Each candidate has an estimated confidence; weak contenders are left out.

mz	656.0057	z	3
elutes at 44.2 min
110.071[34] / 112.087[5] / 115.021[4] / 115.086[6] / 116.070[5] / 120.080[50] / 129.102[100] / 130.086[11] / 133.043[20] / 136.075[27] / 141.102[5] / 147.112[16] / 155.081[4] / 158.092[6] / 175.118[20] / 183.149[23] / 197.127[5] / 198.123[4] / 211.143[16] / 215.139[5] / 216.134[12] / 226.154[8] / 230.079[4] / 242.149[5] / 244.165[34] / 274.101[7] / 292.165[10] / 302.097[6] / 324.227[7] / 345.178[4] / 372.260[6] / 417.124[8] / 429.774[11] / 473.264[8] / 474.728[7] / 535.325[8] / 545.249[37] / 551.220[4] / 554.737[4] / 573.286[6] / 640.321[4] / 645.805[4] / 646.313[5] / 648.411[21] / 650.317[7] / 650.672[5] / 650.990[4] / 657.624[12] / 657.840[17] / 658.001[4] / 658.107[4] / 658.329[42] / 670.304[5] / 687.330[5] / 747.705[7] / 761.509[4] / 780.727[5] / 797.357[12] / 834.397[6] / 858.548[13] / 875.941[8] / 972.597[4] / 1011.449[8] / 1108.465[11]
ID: SKELDNFC(+57.02)NPIIYKPK
Confidence in the match: very strong, 99%
Modified residues: carbamidomethylation on C8; Error: -3.9 ppm; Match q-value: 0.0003; Protein: Heat shock 70 kDa protein 4L (HSPA4L, O95757); Location: 775-790; Taxon: Homo sapiens; Order taken from the database: S1-K2, L4-D5, P10-I11
Explained peaks:
ion	m/z
y1 +K	147.112
y2 +P	244.165
y3 +K	372.260
y4 +Y	535.325
y5 +I	648.411
y7 +PI	858.548
y7^2+	429.774
y8 +N	972.597
y14^2+	875.941
b2 +SK	216.134
b3 +E	345.178
b5 +LD	573.286
b6 +N	687.330
b7 +F	834.397
b9 +C(+57.02)N	1108.465
b9^2+	554.737
y1-18	129.102
y1-17	130.086
y2-18	226.154
b2-18	198.123
b6-17	670.304
internal PII	324.227
imm F	120.080
imm C(cam)	133.043
imm Y	136.075

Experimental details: Derived from Homo sapiens. Conditions of this sample: strain: Expi293F; material: purified recombinant PBAF complex bound to acetylated nucleosome; treatment: DSS cross-linking with ADP-BeF3. Peptides were produced with trypsin as the protease. How were the spectra acquired? On Q Exactive, using HCD.